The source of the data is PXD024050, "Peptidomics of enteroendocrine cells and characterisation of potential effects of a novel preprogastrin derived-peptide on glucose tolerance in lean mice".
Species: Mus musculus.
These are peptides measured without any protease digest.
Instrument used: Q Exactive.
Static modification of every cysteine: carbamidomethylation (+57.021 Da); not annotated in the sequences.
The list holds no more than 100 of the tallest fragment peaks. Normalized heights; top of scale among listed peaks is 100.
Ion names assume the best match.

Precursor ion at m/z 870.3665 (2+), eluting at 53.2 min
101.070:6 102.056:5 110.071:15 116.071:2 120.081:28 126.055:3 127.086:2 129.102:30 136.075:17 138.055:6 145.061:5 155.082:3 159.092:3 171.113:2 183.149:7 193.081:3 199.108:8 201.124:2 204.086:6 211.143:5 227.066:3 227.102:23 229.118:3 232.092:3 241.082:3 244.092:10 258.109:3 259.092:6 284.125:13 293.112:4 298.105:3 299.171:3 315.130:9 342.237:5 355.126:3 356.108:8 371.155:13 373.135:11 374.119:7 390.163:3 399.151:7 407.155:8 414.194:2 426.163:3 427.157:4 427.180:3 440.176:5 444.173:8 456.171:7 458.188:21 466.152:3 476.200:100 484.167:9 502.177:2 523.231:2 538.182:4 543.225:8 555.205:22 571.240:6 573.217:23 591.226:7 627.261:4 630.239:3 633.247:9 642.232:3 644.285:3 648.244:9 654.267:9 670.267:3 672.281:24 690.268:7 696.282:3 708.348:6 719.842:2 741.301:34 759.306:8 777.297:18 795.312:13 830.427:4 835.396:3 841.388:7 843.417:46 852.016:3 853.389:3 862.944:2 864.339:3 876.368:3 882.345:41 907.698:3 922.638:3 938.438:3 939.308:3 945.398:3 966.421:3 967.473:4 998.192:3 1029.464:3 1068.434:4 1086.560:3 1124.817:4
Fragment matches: y2 = 193.08, y5 = 476.20, y6 = 591.23, y7 = 648.24, y8 = 795.31, y9 = 882.35, y11 = 1068.43, b2 = 259.09, b3 = 374.12, b4 = 502.18, b5 = 573.22, b6 = 672.28, b7 = 759.31, y3-H2O = 232.09, y5-H2O = 458.19, y7-H2O = 630.24, y8-H2O = 777.30, y9-H2O = 864.34, b2-H2O = 241.08, b3-H2O = 356.11, b4-H2O = 484.17, b5-H2O = 555.21, b6-H2O = 654.27, b7-H2O = 741.30, a1 = 102.06, a6 = 644.29, int. GS = 145.06, int. AV = 171.11, int. PE-CO = 199.11, int. PE = 227.10, int. DQ = 244.09, int. PEG = 284.13, int. QAV = 299.17, int. DQA = 315.13, int. EDQ-H2O = 355.13, int. PEGS = 371.16, int. EDQ = 373.14, int. GDPE = 399.15, int. SFGD = 407.16, int. DQAV = 414.19, int. EDQA = 444.17, immonium Q = 101.07, immonium F = 120.08
Peptide: EEDQAVSVSFGDPEGSS - 99%
Chemical formula: C71H106N18O33
Error: +0.8 ppm
Matched intensity: 64%
Backbone bonds with an ion: 12 of 16
Precursor neutral mass: 1738.718 Da
Order taken from the database: P13-G15